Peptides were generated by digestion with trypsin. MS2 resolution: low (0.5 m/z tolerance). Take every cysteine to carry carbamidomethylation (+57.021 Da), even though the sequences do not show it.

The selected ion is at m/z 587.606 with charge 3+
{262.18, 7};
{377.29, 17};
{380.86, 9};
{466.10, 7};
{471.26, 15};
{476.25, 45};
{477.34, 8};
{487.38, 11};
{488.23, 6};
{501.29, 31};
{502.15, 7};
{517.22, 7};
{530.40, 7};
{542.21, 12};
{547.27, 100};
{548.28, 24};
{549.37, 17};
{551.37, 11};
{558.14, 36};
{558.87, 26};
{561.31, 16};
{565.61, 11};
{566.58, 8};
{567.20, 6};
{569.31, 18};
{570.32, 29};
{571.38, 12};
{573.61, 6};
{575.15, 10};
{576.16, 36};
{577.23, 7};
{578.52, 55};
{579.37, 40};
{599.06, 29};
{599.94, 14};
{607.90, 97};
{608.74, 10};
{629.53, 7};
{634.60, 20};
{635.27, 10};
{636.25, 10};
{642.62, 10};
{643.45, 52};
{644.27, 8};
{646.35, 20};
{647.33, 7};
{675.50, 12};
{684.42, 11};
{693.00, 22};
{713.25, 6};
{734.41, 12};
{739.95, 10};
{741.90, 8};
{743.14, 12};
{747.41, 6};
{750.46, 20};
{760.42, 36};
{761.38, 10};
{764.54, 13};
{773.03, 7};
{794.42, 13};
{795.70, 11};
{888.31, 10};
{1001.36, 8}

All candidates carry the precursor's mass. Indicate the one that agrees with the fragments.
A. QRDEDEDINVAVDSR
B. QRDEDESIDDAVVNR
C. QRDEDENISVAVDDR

Best fit: A
Series b and y, matched ions: 18 for A, 5 for B and 7 for C.

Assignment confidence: firm, 99%
Fragment ions:
y2 262.18
y3 377.29
y7^2+ 380.86
y4 476.25
y4 M+1 477.34
b8^2+ 501.29
y5 547.27
y5 M+1 548.28
b9^2+ 558.14
b10^2+ 607.90
b11^2+ 643.45
b5 644.27
y6 646.35
y6 M+1 647.33
b12^2+ 693.00
b13^2+ 750.46
y7 760.42
y7 M+1 761.38
b7 888.31
b8 1001.36